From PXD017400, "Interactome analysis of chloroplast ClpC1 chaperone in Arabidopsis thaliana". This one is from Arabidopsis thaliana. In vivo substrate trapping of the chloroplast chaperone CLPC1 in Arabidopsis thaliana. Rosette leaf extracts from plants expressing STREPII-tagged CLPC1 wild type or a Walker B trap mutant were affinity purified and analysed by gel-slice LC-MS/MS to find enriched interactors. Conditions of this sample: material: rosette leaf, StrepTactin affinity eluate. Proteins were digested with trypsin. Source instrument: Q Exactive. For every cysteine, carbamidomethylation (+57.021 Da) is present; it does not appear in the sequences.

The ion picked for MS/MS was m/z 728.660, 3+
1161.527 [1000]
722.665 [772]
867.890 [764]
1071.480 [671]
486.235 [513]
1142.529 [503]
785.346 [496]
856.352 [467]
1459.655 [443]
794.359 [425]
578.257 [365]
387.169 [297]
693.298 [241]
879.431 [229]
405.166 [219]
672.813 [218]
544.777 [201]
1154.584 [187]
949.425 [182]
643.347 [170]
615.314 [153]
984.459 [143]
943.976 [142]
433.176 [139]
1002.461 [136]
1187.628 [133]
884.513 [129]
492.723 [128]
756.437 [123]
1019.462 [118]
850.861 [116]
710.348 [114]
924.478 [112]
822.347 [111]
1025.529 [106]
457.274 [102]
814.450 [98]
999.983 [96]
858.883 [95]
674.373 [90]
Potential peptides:
1) QGTYFQDTTASKYDGGMDAK | 99%
Modifications: none
Molecular formula: C93H138N24O35S
Calculated mass: 2182.9477 Da
Backbone bonds with an ion: 11 of 19
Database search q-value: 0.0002
Observed mass: 2182.958 Da
Stretches of unproven order: Q1-T3, G15-K20
Peak annotations:
1161.527 [1000] [unknown]
722.665 [772] [parent-H2O³⁺]
867.890 [764] [y16²⁺]
1071.480 [671] [y10]
486.235 [513] [unknown]
1142.529 [503] [y11]
785.346 [496] [y15-H2O²⁺]
856.352 [467] [y8]
1459.655 [443] [y14]
794.359 [425] [y15²⁺]
578.257 [365] [y6]
387.169 [297] [unknown]
693.298 [241] [y7]
879.431 [229] [unknown]
405.166 [219] [unknown]
672.813 [218] [y13²⁺]
544.777 [201] [unknown]
1154.584 [187] [unknown]
949.425 [182] [y17²⁺]
643.347 [170] [unknown]
615.314 [153] [unknown]
984.459 [143] [y9]
943.976 [142] [unknown]
433.176 [139] [b4-NH3]
1002.461 [136] [unknown]
1187.628 [133] [unknown]
884.513 [129] [unknown]
492.723 [128] [y9²⁺]
756.437 [123] [unknown]
1019.462 [118] [y19-H2O²⁺]
850.861 [116] [unknown]
710.348 [114] [unknown]
924.478 [112] [unknown]
822.347 [111] [b7-H2O]
1025.529 [106] [unknown]
457.274 [102] [unknown]
814.450 [98] [unknown]
999.983 [96] [unknown]
858.883 [95] [y16-H2O²⁺]
674.373 [90] [unknown]